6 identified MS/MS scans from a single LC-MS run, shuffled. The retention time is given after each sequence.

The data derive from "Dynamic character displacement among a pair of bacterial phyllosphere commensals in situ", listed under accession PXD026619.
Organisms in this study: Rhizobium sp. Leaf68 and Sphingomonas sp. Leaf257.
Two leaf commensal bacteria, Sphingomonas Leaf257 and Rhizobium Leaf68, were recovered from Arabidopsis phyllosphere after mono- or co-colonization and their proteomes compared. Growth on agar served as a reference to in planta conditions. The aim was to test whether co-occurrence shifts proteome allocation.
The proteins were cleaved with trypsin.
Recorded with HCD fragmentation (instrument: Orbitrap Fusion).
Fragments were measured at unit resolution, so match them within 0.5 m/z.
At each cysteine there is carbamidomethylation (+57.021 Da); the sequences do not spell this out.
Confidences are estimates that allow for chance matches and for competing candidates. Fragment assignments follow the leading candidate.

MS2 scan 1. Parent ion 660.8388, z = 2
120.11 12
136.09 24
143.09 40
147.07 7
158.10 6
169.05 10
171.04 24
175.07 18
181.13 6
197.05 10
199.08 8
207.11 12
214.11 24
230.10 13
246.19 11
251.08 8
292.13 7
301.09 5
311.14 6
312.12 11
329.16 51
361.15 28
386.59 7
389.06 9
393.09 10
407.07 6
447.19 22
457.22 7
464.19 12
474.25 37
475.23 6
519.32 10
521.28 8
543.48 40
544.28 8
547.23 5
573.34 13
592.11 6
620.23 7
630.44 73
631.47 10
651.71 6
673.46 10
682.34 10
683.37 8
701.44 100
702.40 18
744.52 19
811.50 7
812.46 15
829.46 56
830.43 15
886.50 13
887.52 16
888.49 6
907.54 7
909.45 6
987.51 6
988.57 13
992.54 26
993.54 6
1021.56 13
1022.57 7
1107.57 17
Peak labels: 136.09 is immonium Y | 158.10 is y1-NH3 | 175.07 is y1 | 197.05 is b2-NH3 | 214.11 is b2 | 301.09 is a3 | 311.14 is b3-H2O | 312.12 is b3-NH3 | 329.16 is b3 | 361.15 is y2 | 457.22 is y3-NH3 | 464.19 is a4 | 474.25 is y3 | 573.34 is y4 | 620.23 is b5 | 630.44 is y5 | 631.47 is y5 isotope | 701.44 is y6 | 702.40 is y6 isotope | 811.50 is y7-H2O | 812.46 is y7-NH3 | 829.46 is y7 | 830.43 is y7 isotope | 992.54 is y8 | 993.54 is y8 isotope | 1107.57 is y9
Peptide call: VNDYQAGVLWR [confident]
Eluted at 62.5 min

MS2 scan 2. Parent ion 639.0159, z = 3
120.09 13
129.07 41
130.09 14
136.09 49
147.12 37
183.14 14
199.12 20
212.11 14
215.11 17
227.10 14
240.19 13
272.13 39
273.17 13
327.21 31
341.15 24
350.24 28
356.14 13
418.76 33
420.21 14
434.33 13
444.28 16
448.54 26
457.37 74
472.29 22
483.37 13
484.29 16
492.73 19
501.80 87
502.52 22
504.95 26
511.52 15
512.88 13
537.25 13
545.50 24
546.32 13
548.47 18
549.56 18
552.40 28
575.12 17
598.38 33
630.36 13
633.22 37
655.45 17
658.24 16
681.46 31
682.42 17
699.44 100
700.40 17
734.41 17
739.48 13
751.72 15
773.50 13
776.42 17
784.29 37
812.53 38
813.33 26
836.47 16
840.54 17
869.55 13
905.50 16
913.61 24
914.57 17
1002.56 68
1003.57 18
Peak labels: 129.07 is a1 or y1-H2O | 147.12 is y1 | 350.24 is b6++ | 420.21 is y3 | 457.37 is b8++ | 484.29 is b4 | 501.80 is y8++ | 552.40 is y9++ | 598.38 is b5 | 630.36 is y5-NH3 | 633.22 is p-H2O+++ | 681.46 is b6-H2O | 699.44 is b6 | 700.40 is b6 isotope | 739.48 is b13-H2O++ | 776.42 is y6 | 812.53 is b7 | 905.50 is y7 | 913.61 is b8 | 914.57 is b8 isotope | 1002.56 is y8 | 1003.57 is y8 isotope
Peptide call: RVDLNTLTPEEVKSWK [confident]
Eluted at 63.2 min

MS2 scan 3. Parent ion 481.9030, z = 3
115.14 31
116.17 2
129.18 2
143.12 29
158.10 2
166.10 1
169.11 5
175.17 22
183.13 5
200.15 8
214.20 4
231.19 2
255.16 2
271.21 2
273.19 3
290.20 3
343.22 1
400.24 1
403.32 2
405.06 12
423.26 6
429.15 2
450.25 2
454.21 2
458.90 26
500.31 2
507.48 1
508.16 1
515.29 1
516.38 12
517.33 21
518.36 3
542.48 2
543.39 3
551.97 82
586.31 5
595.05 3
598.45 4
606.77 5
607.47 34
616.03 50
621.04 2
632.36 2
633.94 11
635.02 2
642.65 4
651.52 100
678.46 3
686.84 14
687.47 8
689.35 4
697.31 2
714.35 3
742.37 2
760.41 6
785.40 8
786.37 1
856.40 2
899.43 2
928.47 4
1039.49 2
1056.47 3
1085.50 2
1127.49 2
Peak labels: 115.14 is a2 | 143.12 is b2 | 158.10 is y1-NH3 | 175.17 is y1 | 214.20 is b3 | 273.19 is y2-NH3 | 290.20 is y2 | 405.06 is y11-H2O+++ | 458.90 is y8++ | 516.38 is y9++ | 517.33 is y4 | 518.36 is y4 isotope | 551.97 is y10++ | 616.03 is y11++ | 651.52 is y12++ | 686.84 is y13++ | 689.35 is y6 | 760.41 is y7
Peptide call: AAAQADRAGDNIDR [confident]
Eluted at 15.5 min

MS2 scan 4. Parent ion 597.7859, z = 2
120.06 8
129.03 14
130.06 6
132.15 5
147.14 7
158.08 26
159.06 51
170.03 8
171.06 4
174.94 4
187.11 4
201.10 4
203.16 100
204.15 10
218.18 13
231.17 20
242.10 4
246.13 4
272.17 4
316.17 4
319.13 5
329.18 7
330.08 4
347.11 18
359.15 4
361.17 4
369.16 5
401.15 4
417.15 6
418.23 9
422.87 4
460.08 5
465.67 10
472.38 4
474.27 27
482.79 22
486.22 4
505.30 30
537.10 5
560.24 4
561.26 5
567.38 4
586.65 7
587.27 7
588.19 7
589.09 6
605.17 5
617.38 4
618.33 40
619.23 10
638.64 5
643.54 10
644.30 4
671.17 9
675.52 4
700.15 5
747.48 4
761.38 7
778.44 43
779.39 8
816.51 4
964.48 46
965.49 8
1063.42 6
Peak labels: 147.14 is y1 | 159.06 is immonium W | 201.10 is y2-NH3 | 203.16 is a2 | 218.18 is y2 | 231.17 is b2 | 329.18 is y3-H2O | 347.11 is y3 | 401.15 is y4-NH3 | 417.15 is b3 | 418.23 is y4 | 482.79 is y8++ | 505.30 is y5 | 618.33 is y6 | 619.23 is y6 isotope | 761.38 is y7-NH3 | 778.44 is y7 | 779.39 is y7 isotope | 964.48 is y8 | 965.49 is y8 isotope
Peptide call: MVWCLSAEAK [confident]
Eluted at 62.9 min

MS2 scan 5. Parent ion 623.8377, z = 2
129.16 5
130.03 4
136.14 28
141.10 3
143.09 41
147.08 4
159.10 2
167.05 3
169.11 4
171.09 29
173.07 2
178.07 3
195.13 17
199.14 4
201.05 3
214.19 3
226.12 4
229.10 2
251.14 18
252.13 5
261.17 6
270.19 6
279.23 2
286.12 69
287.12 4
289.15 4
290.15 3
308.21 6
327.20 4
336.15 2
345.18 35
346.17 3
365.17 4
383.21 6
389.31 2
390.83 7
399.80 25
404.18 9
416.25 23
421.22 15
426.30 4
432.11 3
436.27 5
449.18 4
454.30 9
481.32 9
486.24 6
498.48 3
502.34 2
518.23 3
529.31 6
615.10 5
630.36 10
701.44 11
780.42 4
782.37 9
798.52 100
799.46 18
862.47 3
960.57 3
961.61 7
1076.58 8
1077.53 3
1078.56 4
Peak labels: 129.16 is y1-H2O | 136.14 is immonium Y | 143.09 is a2 | 147.08 is y1 | 171.09 is b2 | 286.12 is b3 | 327.20 is y3-H2O | 345.18 is y3 | 399.80 is y8++ | 416.25 is y4 | 421.22 is a4 | 449.18 is b4 | 481.32 is y9++ | 518.23 is a5 | 529.31 is y5 | 630.36 is y6 | 701.44 is y7 | 780.42 is y8-H2O | 798.52 is y8 | 799.46 is y8 isotope | 961.61 is y9 | 1076.58 is y10 | 1077.53 is y10 isotope
Peptide call: GLDYPATIAPTK [confident]
Eluted at 52.2 min

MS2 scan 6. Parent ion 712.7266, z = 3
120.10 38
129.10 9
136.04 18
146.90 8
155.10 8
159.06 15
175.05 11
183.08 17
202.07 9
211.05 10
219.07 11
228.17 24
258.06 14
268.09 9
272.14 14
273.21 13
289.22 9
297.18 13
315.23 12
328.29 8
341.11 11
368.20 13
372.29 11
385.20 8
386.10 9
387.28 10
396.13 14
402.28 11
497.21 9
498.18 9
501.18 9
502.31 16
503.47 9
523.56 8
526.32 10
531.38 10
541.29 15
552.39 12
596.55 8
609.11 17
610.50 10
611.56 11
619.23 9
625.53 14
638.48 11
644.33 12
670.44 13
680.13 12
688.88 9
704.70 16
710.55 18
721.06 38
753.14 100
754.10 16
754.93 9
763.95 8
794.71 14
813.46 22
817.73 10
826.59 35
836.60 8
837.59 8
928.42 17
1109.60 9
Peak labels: 120.10 is immonium F | 129.10 is y1-H2O | 146.90 is y1 | 211.05 is b2-NH3 | 228.17 is b2 | 272.14 is y3-NH3 | 289.22 is y3 | 297.18 is b3-H2O | 315.23 is b3 | 368.20 is b4-H2O | 385.20 is y4-NH3 | 386.10 is b4 | 402.28 is y4 | 501.18 is y5 | 638.48 is y6 | 704.70 is y14++ | 753.14 is y15++ | 826.59 is y16++ | 1109.60 is y11
Peptide call: INSAVFPGLQGGPLM(+15.99)HVIAAK [confident]
Eluted at 88.3 min